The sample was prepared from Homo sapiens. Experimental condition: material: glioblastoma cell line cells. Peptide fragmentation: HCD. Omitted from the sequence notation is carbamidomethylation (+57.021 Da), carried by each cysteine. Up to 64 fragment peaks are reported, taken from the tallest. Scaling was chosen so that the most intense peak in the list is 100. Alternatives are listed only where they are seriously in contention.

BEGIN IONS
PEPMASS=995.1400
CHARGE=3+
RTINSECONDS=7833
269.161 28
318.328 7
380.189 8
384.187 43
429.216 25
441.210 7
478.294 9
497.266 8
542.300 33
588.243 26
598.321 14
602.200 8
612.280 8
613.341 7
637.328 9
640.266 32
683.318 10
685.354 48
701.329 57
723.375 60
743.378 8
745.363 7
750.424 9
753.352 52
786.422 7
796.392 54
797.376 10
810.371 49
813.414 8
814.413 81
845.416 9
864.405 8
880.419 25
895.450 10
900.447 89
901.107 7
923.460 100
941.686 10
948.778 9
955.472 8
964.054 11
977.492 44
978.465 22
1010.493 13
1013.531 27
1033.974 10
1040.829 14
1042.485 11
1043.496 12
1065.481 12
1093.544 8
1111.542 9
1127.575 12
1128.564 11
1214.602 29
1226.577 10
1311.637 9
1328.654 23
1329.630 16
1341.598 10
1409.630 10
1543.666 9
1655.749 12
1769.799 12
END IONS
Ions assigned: 269.161 = y2, 384.187 = y3, 497.266 = y4, 598.321 = y5, 685.354 = y6, 813.414 = y7, 900.447 = y8, 1013.531 = y9, 1127.575 = y10, 1214.602 = y11, 1328.654 = y12, 640.266 = b7, 753.352 = b8, 810.371 = b9, 923.460 = b10, 1010.493 = b11, 1111.542 = b12, 1226.577 = b13, 1655.749 = b17, 1769.799 = b18, 1042.485 = b21²⁺, 796.392 = y7-NH3, 1311.637 = y12-NH3, 978.465 = y18-H2O²⁺, 1093.544 = b12-H2O, 1409.630 = b15-H2O, 1033.974 = b21-NH3²⁺, 612.280 = a7
Candidates:
1) HGASATDLGLSTDNSDLNSNLSQSTLDIH	99%
Chemical formula: C121H195N37O51 | Monoisotopic mass: 2982.3803 Da | Precursor error: +6.0 ppm | Measured neutral mass: 2982.398 Da | Stretches of unproven order: H1-D7, N14-L17, I28-H29